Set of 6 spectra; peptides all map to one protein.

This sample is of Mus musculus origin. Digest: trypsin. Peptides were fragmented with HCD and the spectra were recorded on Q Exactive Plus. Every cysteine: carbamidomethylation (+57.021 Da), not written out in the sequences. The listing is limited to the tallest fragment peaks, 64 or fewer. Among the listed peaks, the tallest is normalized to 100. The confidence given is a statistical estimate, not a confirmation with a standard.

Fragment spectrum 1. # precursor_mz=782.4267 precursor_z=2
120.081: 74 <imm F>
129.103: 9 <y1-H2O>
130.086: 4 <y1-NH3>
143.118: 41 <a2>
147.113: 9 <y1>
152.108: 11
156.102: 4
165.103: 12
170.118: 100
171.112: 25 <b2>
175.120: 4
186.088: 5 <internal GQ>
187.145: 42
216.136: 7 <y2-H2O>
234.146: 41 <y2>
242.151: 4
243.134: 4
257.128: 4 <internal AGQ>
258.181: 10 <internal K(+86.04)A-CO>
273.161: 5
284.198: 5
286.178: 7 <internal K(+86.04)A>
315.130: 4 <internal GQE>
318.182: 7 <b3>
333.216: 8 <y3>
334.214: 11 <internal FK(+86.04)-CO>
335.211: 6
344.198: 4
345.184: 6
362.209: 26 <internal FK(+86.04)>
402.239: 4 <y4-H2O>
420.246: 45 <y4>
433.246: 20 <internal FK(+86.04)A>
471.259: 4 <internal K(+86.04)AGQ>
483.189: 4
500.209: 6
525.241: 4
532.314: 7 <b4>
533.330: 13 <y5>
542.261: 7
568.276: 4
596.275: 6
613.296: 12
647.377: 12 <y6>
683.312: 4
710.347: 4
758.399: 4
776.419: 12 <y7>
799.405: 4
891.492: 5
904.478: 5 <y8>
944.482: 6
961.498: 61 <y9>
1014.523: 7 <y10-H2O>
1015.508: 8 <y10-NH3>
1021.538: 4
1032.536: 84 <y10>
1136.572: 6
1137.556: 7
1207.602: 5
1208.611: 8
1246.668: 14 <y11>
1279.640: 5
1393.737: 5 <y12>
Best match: AVFK(+86.04)AGQENISVSK (prob. 90%)

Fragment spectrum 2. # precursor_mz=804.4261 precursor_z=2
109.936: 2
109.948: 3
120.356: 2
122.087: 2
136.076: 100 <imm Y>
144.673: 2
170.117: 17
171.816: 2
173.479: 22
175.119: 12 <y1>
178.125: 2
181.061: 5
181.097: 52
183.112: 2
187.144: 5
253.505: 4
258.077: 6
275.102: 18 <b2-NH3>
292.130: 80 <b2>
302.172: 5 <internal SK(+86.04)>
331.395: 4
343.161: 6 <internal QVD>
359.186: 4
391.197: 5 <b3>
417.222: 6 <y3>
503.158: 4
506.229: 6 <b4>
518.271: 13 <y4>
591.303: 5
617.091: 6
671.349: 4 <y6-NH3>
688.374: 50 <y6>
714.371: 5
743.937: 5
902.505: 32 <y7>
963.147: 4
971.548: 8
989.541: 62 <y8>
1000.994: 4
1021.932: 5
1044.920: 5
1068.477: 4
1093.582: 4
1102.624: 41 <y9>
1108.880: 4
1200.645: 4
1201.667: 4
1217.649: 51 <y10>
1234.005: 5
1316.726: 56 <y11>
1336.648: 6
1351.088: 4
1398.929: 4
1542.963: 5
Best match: YQVDLSK(+86.04)GLTNQR (prob. 90%)

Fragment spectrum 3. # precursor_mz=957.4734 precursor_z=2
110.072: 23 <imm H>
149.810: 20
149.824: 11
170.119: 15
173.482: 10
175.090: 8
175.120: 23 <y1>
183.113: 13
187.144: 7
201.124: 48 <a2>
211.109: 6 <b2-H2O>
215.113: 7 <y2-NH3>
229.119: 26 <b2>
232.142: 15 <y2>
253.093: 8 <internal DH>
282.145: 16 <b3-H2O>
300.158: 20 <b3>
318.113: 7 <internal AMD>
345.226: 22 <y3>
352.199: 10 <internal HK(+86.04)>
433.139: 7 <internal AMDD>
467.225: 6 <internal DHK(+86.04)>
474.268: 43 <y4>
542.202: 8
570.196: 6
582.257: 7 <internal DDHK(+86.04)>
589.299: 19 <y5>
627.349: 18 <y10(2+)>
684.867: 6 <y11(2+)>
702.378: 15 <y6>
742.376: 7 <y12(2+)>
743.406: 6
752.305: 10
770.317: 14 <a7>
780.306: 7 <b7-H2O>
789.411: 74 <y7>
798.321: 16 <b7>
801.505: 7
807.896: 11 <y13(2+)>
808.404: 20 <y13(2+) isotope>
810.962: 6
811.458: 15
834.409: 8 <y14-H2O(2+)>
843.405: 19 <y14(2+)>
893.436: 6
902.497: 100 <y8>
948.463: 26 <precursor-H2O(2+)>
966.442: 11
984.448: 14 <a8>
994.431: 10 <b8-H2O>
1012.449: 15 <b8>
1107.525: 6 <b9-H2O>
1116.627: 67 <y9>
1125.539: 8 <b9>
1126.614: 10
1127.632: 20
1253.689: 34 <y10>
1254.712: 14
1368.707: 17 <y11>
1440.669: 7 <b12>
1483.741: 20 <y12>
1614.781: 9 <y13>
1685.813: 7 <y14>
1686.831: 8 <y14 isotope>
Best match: EVAMDDHK(+86.04)LSLDELGR (prob. 90%)

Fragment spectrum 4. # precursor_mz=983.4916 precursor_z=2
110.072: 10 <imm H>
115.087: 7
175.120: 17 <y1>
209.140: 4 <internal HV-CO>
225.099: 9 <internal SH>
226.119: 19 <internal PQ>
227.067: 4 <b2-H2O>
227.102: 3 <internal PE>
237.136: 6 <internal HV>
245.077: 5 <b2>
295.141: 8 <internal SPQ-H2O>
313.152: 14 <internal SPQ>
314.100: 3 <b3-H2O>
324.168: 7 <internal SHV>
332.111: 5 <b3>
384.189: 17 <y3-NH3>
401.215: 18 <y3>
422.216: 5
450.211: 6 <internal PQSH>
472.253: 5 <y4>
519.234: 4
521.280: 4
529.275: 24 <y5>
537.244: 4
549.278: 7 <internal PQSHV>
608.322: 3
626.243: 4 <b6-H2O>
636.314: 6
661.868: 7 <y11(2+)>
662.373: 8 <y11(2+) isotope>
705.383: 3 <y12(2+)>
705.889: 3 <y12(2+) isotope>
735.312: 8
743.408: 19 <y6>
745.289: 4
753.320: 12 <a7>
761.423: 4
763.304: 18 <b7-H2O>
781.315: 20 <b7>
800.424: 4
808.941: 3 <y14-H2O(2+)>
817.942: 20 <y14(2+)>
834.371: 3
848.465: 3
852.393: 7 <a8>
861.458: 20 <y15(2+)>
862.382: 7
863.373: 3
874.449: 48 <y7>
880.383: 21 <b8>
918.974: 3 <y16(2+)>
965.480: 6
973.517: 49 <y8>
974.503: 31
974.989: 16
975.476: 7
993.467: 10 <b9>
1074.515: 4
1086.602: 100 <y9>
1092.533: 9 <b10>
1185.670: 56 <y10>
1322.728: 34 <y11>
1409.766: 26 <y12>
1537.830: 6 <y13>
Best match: EDSPQSHVLVMK(+86.04)GAPER (prob. 90%)

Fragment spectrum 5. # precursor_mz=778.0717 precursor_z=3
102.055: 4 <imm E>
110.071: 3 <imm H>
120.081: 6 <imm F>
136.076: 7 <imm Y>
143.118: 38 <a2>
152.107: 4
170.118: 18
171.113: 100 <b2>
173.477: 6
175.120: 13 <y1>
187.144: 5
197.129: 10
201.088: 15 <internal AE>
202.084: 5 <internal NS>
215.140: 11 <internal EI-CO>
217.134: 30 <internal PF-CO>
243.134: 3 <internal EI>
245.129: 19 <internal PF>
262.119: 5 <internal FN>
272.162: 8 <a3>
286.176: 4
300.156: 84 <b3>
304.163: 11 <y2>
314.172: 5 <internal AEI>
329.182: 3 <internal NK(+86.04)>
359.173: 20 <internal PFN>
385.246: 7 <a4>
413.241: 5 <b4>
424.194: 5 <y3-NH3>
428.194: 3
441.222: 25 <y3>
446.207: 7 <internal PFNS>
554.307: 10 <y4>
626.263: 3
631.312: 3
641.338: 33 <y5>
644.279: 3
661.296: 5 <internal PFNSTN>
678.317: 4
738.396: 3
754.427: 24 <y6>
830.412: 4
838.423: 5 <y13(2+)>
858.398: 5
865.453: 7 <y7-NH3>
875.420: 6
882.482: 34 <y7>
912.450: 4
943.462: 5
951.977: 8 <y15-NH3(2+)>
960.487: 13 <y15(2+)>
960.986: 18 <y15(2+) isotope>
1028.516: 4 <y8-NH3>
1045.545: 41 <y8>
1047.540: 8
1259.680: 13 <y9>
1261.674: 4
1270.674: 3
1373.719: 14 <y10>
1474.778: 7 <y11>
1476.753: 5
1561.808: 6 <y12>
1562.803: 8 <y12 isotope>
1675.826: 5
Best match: VAEIPFNSTNK(+86.04)YQLSIHER (prob. 90%)

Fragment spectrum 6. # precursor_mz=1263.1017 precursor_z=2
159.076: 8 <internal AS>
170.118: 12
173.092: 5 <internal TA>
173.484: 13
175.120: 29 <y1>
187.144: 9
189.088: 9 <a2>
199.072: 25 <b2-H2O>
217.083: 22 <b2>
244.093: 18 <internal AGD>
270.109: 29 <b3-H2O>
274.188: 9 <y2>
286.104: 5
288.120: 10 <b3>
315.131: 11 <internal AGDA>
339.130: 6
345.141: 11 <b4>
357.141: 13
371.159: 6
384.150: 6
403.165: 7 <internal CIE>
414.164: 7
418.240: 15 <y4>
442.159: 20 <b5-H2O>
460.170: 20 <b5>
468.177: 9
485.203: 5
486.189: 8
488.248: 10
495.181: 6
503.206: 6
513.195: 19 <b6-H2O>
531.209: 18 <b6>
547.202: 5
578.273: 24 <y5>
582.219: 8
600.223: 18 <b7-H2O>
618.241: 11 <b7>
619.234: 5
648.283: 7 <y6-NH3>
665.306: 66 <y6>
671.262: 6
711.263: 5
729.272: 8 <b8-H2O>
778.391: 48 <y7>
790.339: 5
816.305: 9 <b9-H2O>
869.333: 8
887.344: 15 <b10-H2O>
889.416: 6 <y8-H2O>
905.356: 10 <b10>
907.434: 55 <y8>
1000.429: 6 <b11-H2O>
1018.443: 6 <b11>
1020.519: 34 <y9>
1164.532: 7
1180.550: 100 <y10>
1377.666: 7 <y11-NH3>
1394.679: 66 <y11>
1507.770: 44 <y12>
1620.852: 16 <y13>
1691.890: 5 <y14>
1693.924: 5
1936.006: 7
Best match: DTAGDASESALLK(+86.04)CIELSCGSVR (prob. 90%)

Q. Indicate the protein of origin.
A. Sodium/potassium-transporting ATPase subunit alpha-2 (Atp1a2, Q6PIE5).

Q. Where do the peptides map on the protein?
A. EVAMDDHKLSLDELGR (36-51), YQVDLSKGLTNQR (53-65), AVFKAGQENISVSK (429-442), DTAGDASESALLKCIELSCGSVR (444-466), VAEIPFNSTNKYQLSIHER (475-493), EDSPQSHVLVMKGAPER (494-510).

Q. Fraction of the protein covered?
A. The protein has 1020 residues and they cover 102 of them (10%).